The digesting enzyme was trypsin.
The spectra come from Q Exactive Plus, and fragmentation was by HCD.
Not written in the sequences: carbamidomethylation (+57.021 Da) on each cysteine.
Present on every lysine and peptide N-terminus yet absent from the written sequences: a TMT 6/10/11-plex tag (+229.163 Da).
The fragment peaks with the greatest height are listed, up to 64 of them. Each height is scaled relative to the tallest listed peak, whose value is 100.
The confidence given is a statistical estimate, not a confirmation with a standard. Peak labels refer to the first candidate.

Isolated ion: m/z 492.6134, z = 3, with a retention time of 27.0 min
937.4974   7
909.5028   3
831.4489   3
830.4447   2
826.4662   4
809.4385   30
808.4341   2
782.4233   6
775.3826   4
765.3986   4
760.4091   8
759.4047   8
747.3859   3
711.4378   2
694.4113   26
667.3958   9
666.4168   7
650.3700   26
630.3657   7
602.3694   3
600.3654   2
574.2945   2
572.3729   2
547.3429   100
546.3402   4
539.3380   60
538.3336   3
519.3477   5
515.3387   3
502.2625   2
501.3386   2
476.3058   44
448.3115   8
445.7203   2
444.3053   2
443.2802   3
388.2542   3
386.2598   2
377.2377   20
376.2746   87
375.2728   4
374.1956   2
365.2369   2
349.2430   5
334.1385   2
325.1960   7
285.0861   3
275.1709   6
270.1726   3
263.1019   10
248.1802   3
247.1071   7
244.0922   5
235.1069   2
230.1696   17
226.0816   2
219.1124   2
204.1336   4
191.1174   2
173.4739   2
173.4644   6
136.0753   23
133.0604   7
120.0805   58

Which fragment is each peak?
120.0805  F immonium
136.0753  Y immonium
191.1174  int AF-28
219.1124  int AF
230.1696  cleaved tag
235.1069  int FD-28
244.0922  int DQ
263.1019  int FD
270.1726  y2(2+)
334.1385  int AFD
349.2430  a1
376.2746  y1
377.2377  b1
448.3115  a2
476.3058  b2
519.3477  a3
539.3380  y2
547.3429  b3
650.3700  y3-17
666.4168  a4
667.3958  y3
694.4113  b4
765.3986  y4-17
782.4233  y4
809.4385  b5
909.5028  a6
937.4974  b6

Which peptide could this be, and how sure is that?
FVAFDQYK
Certainty: 99%

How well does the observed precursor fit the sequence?
-2.9 ppm, based on a calculated m/z of 492.6148.

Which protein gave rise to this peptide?
Putative transport protein (CTHT_0049650, G0SBB7, Chaetomium thermophilum), residues 84 to 91.

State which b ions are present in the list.
b1, b2, b3, b4, b5 and b6.